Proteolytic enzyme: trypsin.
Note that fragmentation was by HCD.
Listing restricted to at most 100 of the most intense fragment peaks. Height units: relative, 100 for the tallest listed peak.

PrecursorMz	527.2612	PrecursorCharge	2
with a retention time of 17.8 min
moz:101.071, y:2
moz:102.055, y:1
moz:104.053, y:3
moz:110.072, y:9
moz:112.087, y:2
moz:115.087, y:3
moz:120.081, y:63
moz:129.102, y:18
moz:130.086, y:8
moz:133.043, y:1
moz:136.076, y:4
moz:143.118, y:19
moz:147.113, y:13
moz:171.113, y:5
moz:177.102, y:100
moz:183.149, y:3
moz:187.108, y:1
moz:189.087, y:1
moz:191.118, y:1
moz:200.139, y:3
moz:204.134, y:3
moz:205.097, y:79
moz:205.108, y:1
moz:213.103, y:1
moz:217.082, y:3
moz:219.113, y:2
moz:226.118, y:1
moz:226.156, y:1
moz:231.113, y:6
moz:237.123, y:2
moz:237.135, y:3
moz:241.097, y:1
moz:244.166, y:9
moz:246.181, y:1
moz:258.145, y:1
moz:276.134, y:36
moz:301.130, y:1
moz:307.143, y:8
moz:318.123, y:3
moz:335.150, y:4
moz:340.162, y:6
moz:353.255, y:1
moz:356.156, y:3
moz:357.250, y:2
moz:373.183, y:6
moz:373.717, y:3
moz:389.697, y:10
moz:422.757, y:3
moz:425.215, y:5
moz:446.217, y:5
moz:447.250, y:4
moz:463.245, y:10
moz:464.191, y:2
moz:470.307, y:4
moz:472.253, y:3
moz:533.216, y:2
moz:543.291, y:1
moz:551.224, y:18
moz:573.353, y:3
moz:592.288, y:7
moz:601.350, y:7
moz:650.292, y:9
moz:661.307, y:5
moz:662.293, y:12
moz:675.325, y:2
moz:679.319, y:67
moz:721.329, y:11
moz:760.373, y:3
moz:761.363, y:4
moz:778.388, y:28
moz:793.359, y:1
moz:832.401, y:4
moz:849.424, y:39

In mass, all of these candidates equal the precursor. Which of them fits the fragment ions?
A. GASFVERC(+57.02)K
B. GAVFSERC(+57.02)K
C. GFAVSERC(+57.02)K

Best fit: C
Matched b and y ions: 4 for A, 6 for B and 12 for C.

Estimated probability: 99%
Assignments: a2 at 177.102 | b2 at 205.097 | y5 at 679.319 | imm F at 120.081 | y7 at 849.424 | b3 at 276.134 | y6 at 778.388 | internal AV-28 at 143.118 | y1-18 at 129.102 | y1 at 147.113 | y5-17 at 662.293 | y6^2 at 389.697 | y3 at 463.245 | y2 at 307.143 | y1-17 at 130.086 | y4 at 592.288 | y5^2 at 340.162 | internal SER at 373.183 | y3-17 at 446.217 | y5-18 at 661.307 | y7^2 at 425.215 | internal AV at 171.113 | y6-17 at 761.363 | y7-17 at 832.401 | y6-18 at 760.373 | internal SE at 217.082 | internal VSER at 472.253 | internal FA at 219.113 | imm R-17 at 112.087 | internal SERC(+57.02) at 533.216 | internal SE-28 at 189.087 | internal FA-28 at 191.118 | imm E at 102.055 | internal VS at 187.108 | imm C(cam) at 133.043 | internal AVS at 258.145